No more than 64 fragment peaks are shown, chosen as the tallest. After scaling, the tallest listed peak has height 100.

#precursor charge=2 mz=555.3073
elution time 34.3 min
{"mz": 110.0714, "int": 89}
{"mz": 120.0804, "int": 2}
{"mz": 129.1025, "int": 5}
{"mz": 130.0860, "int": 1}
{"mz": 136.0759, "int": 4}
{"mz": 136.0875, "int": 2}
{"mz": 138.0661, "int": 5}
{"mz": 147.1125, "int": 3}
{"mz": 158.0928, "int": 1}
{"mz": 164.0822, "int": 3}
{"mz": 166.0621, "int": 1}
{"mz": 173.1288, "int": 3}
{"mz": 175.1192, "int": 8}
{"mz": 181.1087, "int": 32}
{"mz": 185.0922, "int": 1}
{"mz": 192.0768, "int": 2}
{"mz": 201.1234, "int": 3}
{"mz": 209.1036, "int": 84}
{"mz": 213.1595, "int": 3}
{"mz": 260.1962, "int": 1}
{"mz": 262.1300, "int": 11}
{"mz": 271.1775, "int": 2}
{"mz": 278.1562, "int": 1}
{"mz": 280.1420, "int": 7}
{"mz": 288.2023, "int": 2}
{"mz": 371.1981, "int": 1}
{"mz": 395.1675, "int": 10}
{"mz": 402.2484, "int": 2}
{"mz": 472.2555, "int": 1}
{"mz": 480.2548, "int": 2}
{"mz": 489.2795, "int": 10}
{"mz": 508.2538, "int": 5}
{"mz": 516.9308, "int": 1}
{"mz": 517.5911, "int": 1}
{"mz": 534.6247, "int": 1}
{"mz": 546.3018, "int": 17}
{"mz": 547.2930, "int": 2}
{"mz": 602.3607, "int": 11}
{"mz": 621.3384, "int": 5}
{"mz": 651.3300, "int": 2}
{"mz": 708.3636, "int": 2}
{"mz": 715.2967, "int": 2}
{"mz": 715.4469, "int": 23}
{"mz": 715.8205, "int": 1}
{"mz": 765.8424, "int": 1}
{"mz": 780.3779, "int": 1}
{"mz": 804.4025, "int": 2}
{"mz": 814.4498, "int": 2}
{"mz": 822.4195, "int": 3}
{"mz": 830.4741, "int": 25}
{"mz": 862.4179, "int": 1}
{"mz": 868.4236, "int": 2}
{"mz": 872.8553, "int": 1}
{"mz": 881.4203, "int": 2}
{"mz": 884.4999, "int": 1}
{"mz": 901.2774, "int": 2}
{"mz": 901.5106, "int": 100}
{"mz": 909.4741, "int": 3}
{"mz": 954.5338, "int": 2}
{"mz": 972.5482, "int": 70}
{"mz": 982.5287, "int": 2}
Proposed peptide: HAADLLSNIR
ID confidence: confident
Elemental formula: C47H80N16O15 | Precursor error: +1.0 ppm | Bonds covered: 9 of 9 | Protein match: Kelch-like protein 31 (Klhl31, Q8BWA5) | Precursor neutral mass: 1108.600 Da
What each peak is:
* 110.07 = H immonium
* 158.09 = y(1)-NH3+
* 173.13 = internal-LS-CO
* 175.12 = y(1)+
* 181.11 = a(2)+
* 201.12 = internal-LS
* 209.10 = b(2)+
* 262.13 = b(3)-H2O+
* 271.18 = y(2)-NH3+
* 280.14 = b(3)+
* 288.20 = y(2)+
* 395.17 = b(4)+
* 402.25 = y(3)+
* 472.26 = y(4)-NH3+
* 480.25 = a(5)+
* 489.28 = y(4)+
* 508.25 = b(5)+
* 546.30 = prec-H2O++
* 602.36 = y(5)+
* 621.34 = b(6)+
* 708.36 = b(7)+
* 715.45 = y(6)+
* 804.40 = b(8)-H2O+
* 822.42 = b(8)+
* 830.47 = y(7)+
* 884.50 = y(8)-NH3+
* 901.51 = y(8)+
* 954.53 = y(9)-H2O+
* 972.55 = y(9)+

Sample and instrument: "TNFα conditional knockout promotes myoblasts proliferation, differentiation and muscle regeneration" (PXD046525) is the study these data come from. The sample comes from Mus musculus. Sample conditions: material: primary myoblasts; genotype: floxed control (Tnf flox); time: 2 days differentiation; extract: nuclear protein fraction. Peptides were produced with trypsin as the protease. Which instrument and fragmentation? Orbitrap Exploris 480 and HCD.